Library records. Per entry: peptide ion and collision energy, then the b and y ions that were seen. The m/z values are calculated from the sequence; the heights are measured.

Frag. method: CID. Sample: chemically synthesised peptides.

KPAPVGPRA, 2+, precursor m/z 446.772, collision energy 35
197.626 2 b4²⁺
226.155 24 b2
297.192 12 b3
298.679 57 y6²⁺
334.198 8 y7²⁺
343.209 3 y3
382.724 59 y8²⁺
400.230 13 y4
402.248 14 b8²⁺
493.313 3 b5
499.299 5 y5
596.352 97 y6
667.389 60 y7
764.441 100 y8

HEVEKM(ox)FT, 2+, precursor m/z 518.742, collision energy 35
267.134 51 y2
336.157 2 y5²⁺
366.177 9 b3
385.679 5 b6²⁺
414.169 6 y3
450.213 5 y7²⁺
459.213 100 b7²⁺
495.220 17 b4
542.264 6 y4
623.315 20 b5
671.307 8 y5
770.375 55 y6
899.418 18 y7

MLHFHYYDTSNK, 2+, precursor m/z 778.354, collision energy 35
261.156 3 y2
348.188 4 y3
364.167 6 y6²⁺
382.191 23 b3
415.194 1 b6²⁺
449.235 33 y4
514.228 3 y8²⁺
529.259 12 b4
564.262 9 y5
587.762 3 y9²⁺
604.763 3 b9²⁺
648.279 7 b10²⁺
656.291 100 y10²⁺
666.318 13 b5
705.301 5 b11²⁺
712.833 10 y11²⁺
727.326 14 y6
829.381 10 b6
890.389 23 y7
992.445 9 b7
1027.448 45 y8
1107.472 37 b8
1174.516 30 y9
1208.519 4 b9
1295.551 2 b10
1311.575 4 y10
1409.594 4 b11

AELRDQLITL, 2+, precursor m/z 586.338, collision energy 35
233.150 36 y2
346.234 4 y3
413.725 2 b7²⁺
459.318 2 y4
470.272 16 b4
520.790 68 b9²⁺
713.358 4 b6
826.442 17 b7
939.526 100 b8
971.588 2 y8
1040.573 3 b9

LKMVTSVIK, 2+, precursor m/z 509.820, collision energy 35
242.186 17 b2
389.231 7 y7²⁺
453.278 12 y8²⁺
646.413 36 y6
759.443 14 b7
777.454 100 y7
872.527 17 b8

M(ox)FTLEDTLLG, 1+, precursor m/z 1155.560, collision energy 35
638.285 3 b5
753.312 5 b6
854.360 8 b7
967.444 52 b8
1080.528 100 b9

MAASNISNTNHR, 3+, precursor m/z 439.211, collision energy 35
175.119 8 y1
203.085 9 b2
274.122 3 b3
361.154 1 b4
364.675 3 y6²⁺
421.217 5 y7²⁺
426.221 1 y3
478.239 3 y8²⁺
521.755 13 y9²⁺
527.268 2 y4
557.273 100 y10²⁺
571.256 1 b11²⁺
588.281 1 b6
592.792 56 y11²⁺
641.311 2 y5
728.343 2 y6

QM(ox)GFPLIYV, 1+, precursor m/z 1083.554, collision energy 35
394.234 1 y3
480.191 11 b4
604.370 76 y5
690.328 16 b6
751.439 4 y6
803.412 100 b7
808.460 6 y7
955.496 1 y8
966.475 69 b8

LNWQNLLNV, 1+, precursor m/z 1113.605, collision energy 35
345.213 2 y3
414.214 2 b3
542.272 8 b4
572.340 13 y5
656.315 24 b5
700.399 11 y6
769.399 58 b6
882.483 76 b7
886.478 37 y7
996.526 100 b8

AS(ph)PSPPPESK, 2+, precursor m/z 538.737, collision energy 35
234.145 19 y2
239.043 13 b2
327.676 4 y6²⁺
419.719 100 y8²⁺
423.128 17 b4
460.240 5 y4
503.218 5 y9²⁺
520.180 5 b5
557.293 9 y5
654.346 71 y6
741.378 5 y7
838.430 31 y8
843.328 7 b8

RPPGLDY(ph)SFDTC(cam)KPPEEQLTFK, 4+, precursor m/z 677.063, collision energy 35
254.161 9 b2
294.181 1 y2
383.211 2 y6²⁺
395.229 2 y3
406.224 1 y10³⁺
408.235 2 b4
440.192 17 b7²⁺
459.567 2 y11³⁺
483.708 43 b8²⁺
493.250 16 y12³⁺
496.258 2 y8²⁺
508.313 3 y4
521.319 5 b5
531.592 18 y13³⁺
539.897 3 b13³⁺
544.785 13 y9²⁺
557.242 63 b9²⁺
572.248 4 b14³⁺
580.615 18 y14³⁺
604.599 3 b15³⁺
608.832 18 y10²⁺
609.626 6 y15³⁺
614.755 35 b10²⁺
636.372 11 y5
647.613 3 b16³⁺
665.279 27 b11²⁺
688.848 21 y11²⁺
690.636 3 y16³⁺
728.978 7 y17³⁺
733.314 2 b18³⁺
739.371 45 y12²⁺
745.294 5 b12²⁺
765.414 6 y6
766.673 4 y18³⁺
771.008 4 b19³⁺
785.680 3 y19³⁺
796.885 100 y13²⁺
804.691 3 b20³⁺
809.342 5 b13²⁺
818.031 9 y20³⁺
850.382 2 y21³⁺
853.714 2 b21³⁺
857.868 3 b14²⁺
870.419 17 y14²⁺
879.376 10 b7
894.457 3 y7
906.395 4 b15²⁺
913.935 9 y15²⁺
966.408 20 b8
970.916 3 b16²⁺
991.509 2 y8
1035.450 2 y16²⁺
1088.562 6 y9
1113.476 9 b9
1228.503 2 b10

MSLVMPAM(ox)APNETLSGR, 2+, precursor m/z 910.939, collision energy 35
319.172 3 y3
332.164 9 b3
431.232 10 b4
432.257 4 y4
472.743 1 y9²⁺
533.304 7 y5
562.273 13 b5
630.306 25 y12²⁺
662.347 4 y6
695.826 43 y13²⁺
730.363 4 b7
745.361 9 y14²⁺
776.390 6 y7
801.903 13 y15²⁺
845.419 4 y16²⁺
873.442 49 y8
877.398 37 b8
944.480 49 y9
948.435 21 b9
1045.488 1 b10
1091.515 6 y10
1159.531 1 b11
1162.552 3 y11
1259.605 100 y12
1288.573 4 b12
1389.621 4 b13
1390.645 28 y13
1502.705 4 b14
1589.737 1 b15
1646.759 1 b16

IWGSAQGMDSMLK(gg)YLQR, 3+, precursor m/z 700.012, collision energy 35
300.171 7 b2
303.178 2 y2
416.262 2 y3
576.813 1 y8²⁺
579.325 5 y4
643.320 2 b6
728.358 3 y11²⁺
792.387 3 y12²⁺
821.463 3 y5
827.906 3 y13²⁺
871.422 2 y14²⁺
899.932 100 y15²⁺
934.547 2 y6
962.458 1 b16²⁺
992.972 4 y16²⁺

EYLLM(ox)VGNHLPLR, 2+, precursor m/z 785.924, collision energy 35
288.203 2 y2
293.113 8 b2
375.224 2 y6²⁺
385.256 100 y3
403.735 3 y7²⁺
406.197 14 b3
453.269 6 y8²⁺
498.340 42 y4
519.281 7 b4
526.787 17 y9²⁺
537.258 2 b9²⁺
583.329 33 y10²⁺
593.800 3 b10²⁺
635.399 28 y5
639.871 39 y11²⁺
642.326 6 b11²⁺
666.317 12 b5
698.868 3 b12²⁺
721.403 27 y12²⁺
749.442 48 y6
765.385 27 b6
806.463 72 y7
822.407 29 b7
905.532 50 y8
936.450 8 b8
1052.567 34 y9
1073.508 20 b9
1165.651 17 y10
1186.593 73 b10
1283.645 2 b11
1396.729 14 b12